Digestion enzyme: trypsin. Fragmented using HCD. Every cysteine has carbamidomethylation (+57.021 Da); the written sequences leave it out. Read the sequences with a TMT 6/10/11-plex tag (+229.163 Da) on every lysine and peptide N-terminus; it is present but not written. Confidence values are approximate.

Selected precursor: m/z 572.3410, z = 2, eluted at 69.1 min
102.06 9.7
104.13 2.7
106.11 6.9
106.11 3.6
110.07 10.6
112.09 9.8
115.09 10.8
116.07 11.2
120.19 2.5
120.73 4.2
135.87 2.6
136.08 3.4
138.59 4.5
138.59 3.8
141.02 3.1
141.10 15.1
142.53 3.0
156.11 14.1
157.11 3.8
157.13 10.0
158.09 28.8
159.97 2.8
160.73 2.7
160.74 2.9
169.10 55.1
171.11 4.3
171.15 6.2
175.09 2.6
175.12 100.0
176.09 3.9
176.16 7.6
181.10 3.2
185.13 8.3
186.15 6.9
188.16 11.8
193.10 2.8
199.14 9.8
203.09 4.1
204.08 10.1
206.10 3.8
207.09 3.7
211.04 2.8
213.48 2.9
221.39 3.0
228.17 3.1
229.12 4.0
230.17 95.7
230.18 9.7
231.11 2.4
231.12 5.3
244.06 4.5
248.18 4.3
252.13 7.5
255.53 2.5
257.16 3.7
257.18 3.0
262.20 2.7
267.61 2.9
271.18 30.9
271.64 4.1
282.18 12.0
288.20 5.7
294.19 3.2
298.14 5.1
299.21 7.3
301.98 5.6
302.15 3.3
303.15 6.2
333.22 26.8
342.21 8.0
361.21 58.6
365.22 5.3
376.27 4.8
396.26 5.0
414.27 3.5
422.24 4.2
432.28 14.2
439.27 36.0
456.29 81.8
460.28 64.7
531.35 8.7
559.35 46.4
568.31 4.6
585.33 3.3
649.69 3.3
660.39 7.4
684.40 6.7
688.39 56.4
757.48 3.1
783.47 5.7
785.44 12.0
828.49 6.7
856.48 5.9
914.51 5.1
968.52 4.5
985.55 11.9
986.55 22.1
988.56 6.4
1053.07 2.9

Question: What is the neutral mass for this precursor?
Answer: M = (m/z − 1.00728) × 2 = 1142.667 Da.

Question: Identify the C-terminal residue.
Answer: Arginine, R.

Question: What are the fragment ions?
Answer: 102.06 is imm(E); 112.09 is imm(R-NH3); 141.10 is int PA-CO; 157.11 is y_1-H2O; 157.13 is int AI-CO; 158.09 is y_1-NH3; 169.10 is int PA; 171.15 is int VV-CO; 175.12 is y_1; 185.13 is int AI; 199.14 is int VV; 229.12 is int VE; 230.17 is tag ion; 271.18 is y_2-NH3; 282.18 is int PAI; 288.20 is y_2; 298.14 is int EPA; 333.22 is a_1; 342.21 is y_3-NH3; 361.21 is b_1; 432.28 is a_2; 439.27 is y_4-NH3; 456.29 is y_4; 460.28 is b_2; 531.35 is a_3; 559.35 is b_3; 568.31 is y_5-NH3; 585.33 is y_5; 660.39 is a_4; 684.40 is y_6; 688.39 is b_4; 783.47 is y_7; 785.44 is b_5; 828.49 is a_6; 856.48 is b_6

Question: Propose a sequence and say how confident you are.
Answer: MVVEPAIR [high]